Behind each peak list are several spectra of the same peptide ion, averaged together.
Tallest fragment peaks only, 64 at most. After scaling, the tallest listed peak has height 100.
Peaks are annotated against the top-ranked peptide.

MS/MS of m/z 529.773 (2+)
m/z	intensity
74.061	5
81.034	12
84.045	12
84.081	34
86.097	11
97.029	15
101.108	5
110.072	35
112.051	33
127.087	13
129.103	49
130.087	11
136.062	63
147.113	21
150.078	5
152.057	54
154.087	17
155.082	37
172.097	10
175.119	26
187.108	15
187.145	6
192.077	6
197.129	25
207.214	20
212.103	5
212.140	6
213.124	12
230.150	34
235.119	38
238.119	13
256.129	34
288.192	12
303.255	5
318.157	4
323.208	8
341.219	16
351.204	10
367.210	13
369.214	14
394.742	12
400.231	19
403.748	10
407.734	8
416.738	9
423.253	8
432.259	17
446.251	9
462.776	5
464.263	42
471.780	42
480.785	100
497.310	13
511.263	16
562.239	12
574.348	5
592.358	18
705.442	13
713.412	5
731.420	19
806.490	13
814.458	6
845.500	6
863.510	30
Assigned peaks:
ion	m/z
y(1)	147.113
y(4)	562.239
b(2)	155.082
b(3)	256.129
b(4)	369.214
b(5)	497.310
b(7)	731.420
y(1)-18	129.103
y(1)-17	130.087
y(2)-98	230.150
y(3)-98	367.210
y(4)-98	464.263
y(5)-98	592.358
y(6)-98	705.442
y(7)-98	806.490
y(7)-98^2	403.748
y(8)-98	863.510
y(8)-98^2	432.259
b(3)-18	238.119
b(4)-18	351.204
b(7)-18	713.412
b(8)-98	814.458
b(8)-98^2	407.734
a(2)	127.087
a(4)	341.219
p-98^2	480.785
internal PH	235.119
T immonium	74.061
K-17 immonium	84.081
L/I immonium	86.097
K immonium	101.108
H immonium	110.072
Ranking: {"PGTIKPHT(ph)K": "99%"}
Formula: C44H76N13O15P | Monoisotopic mass: 1057.5321 Da | Bond coverage: 6 of 8

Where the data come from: The specimen is from Escherichia coli. Acquired with HCD fragmentation.